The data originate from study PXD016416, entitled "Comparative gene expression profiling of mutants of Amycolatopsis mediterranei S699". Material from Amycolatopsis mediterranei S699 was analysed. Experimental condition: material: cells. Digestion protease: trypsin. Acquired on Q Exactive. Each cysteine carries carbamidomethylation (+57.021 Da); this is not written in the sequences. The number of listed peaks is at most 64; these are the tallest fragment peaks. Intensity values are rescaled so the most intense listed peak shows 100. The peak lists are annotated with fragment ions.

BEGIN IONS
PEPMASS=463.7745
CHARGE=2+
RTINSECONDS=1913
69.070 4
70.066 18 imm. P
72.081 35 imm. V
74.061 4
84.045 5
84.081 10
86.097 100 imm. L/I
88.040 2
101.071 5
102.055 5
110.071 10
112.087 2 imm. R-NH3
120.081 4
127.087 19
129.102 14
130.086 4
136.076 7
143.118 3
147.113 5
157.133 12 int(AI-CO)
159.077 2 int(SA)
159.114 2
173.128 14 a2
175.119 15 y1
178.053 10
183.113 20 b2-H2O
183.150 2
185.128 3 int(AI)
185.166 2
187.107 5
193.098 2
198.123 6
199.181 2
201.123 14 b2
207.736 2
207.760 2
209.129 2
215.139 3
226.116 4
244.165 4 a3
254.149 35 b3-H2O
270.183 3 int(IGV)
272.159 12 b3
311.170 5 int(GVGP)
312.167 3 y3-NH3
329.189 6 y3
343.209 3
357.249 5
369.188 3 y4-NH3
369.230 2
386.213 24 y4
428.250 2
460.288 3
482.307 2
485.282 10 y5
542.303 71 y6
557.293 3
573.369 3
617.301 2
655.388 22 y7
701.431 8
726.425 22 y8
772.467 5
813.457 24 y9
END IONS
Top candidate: ISAIGVGPGR, 0.99
Mods: none; Formula: C40H71N13O12; Calculated mass: 925.5345 Da; Precursor mass error: -0.1 ppm; Cleavages seen: 8 of 9; Protein's organism: Amycolatopsis mediterranei